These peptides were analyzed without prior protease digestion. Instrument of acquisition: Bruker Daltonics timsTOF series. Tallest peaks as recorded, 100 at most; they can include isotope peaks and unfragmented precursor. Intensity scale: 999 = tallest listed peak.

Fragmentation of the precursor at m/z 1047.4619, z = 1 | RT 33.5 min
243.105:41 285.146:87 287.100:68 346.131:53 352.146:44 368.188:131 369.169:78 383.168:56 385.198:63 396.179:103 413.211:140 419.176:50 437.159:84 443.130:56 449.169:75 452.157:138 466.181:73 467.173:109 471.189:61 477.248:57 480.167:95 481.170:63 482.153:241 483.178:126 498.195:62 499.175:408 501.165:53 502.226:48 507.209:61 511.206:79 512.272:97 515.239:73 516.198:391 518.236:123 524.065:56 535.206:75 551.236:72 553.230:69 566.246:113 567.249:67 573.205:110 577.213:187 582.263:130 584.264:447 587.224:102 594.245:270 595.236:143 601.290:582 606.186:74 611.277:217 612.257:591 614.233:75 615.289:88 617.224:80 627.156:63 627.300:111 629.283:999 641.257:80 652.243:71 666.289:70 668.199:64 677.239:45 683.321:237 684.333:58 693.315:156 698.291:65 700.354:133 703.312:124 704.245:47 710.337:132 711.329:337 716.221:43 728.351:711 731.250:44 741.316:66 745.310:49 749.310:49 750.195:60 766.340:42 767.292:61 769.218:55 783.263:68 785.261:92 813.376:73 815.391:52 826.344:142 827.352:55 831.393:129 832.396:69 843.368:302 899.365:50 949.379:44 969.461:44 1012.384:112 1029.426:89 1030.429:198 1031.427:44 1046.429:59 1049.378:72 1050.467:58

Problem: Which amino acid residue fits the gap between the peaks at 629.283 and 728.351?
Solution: Taking the difference yields 99.068, in agreement with valine (V), residue mass 99.068.

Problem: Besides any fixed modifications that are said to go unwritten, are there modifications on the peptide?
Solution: None.

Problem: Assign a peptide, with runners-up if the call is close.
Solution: SEQNGIVDW (99%)

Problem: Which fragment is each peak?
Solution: int(GIVD) 385.20, int(QNGI) 413.21, b5-H2O 498.20, b5-NH3 499.18, b5 516.20, a6 601.29, b6-H2O 611.28, b6-NH3 612.26, b6 629.28, a7 700.35, b7-H2O 710.34, b7-NH3 711.33, b7 728.35, y7-H2O 813.38, a8 815.39, b8-NH3 826.34, b8-NH3 M+1 827.35, y7 831.39, y7 M+1 832.40, b8 843.37, precursor-NH3 1030.43, precursor-NH3 M+1 1031.43

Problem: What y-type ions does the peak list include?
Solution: y7.

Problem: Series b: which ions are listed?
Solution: b5, b6, b7 and b8.